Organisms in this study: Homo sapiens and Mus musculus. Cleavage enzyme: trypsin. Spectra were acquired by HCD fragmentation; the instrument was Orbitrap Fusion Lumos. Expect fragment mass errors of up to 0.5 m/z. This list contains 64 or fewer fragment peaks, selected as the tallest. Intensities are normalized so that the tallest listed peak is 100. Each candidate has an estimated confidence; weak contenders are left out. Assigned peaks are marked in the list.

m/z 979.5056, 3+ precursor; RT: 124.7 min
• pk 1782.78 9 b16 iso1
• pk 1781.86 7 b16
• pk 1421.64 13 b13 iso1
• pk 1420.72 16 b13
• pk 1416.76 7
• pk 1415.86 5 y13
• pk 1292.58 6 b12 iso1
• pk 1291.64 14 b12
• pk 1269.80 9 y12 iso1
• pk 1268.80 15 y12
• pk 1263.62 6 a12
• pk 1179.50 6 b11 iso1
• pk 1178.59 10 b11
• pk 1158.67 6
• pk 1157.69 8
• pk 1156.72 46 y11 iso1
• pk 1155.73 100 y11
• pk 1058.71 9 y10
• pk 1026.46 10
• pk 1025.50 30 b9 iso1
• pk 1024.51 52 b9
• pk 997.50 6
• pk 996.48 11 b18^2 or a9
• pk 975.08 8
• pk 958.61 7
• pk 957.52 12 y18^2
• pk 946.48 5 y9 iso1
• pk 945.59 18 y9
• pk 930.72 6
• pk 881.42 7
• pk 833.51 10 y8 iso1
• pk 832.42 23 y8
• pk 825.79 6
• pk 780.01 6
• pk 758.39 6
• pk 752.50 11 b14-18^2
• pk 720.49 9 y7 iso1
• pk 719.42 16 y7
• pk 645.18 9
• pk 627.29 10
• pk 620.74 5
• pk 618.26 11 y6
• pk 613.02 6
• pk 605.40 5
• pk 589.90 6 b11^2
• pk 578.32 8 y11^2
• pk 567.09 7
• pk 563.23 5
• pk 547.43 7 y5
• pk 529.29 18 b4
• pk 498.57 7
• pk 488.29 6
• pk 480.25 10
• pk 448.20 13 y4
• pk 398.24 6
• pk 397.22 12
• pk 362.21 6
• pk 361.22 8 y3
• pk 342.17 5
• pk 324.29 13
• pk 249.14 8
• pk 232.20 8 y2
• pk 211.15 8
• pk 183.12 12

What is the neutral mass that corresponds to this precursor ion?
A neutral mass of 2935.495 Da follows from (m/z − 1.00728) × 3.

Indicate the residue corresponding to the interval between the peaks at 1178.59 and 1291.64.
A difference of 113.05 is observed; it matches leucine or isoleucine (L/I), residue mass 113.08.

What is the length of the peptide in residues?
27 residues in total.

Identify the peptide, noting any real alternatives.
C[+125.0477]GSRPPPGFPGLETM[+15.9949]LPLLLTAVSEGR
P(correct): 99%

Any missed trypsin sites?
Missed cleavages: none.

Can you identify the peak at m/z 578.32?
m/z 578.32, ion y11^2, the last 11 residues (PLLLTAVSEGR), charge 2+.

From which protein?
Multifunctional protein CAD (CAD, P27708, Homo sapiens), residues 1696 to 1722.

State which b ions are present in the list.
b4, b9, b11, b12, b13 and b16.